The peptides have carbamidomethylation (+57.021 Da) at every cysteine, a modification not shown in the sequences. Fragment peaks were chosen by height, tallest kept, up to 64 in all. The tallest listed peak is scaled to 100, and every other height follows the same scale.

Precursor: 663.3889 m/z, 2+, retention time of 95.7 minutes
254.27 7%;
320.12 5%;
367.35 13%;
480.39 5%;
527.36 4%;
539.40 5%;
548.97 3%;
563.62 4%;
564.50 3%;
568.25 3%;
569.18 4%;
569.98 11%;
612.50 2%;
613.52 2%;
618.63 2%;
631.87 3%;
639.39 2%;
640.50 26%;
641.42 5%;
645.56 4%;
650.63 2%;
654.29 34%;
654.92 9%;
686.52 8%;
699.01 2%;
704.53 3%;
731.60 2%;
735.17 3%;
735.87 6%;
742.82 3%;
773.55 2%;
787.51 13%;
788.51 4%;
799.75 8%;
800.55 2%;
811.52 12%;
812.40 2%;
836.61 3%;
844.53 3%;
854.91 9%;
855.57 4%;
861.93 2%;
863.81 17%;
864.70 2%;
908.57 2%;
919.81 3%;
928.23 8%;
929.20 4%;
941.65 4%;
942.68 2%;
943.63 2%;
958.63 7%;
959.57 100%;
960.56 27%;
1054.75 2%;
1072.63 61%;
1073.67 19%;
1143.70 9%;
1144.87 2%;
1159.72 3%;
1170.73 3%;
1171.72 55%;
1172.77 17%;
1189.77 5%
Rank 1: R[Label:13C(6)15N(4)]VNFLFGDIVK[Label:13C(6)15N(2)]
Match confidence: 85%
Close rivals: R[Label:13C(6)15N(4)]VNFLFGDLVK[Label:13C(6)15N(2)], probability 15%
I/L variants: identical fragment masses.
Error: +0.8 ppm | Share of listed intensity explained: 71% | Cleavages seen: 8 of 10 | Organism: Staphylococcus aureus | Measured neutral mass: 1324.763 Da
Ion assignments, assuming the first:
m/z 254.27: y2
m/z 367.35: y3
m/z 527.36: b4
m/z 539.40: y5
m/z 612.50: a5
m/z 640.50: b5
m/z 641.42: b5 M+1
m/z 654.29: p-H2O^2
m/z 686.52: y6
m/z 787.51: b6
m/z 788.51: b6 M+1
m/z 799.75: y7
m/z 800.55: y7 M+1
m/z 844.53: b7
m/z 959.57: b8
m/z 960.56: b8 M+1
m/z 1072.63: b9
m/z 1073.67: b9 M+1
m/z 1143.70: a10
m/z 1159.72: y10
m/z 1171.72: b10
m/z 1172.77: b10 M+1

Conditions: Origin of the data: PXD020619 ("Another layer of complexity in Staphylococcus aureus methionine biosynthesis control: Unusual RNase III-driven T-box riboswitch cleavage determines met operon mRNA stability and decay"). The sample was sourced from Staphylococcus aureus subsp. aureus str. Newman. Digestion of the proteins employed trypsin. Fragmentation used: CID. Fragment masses are of low resolution, good to about 0.5 m/z.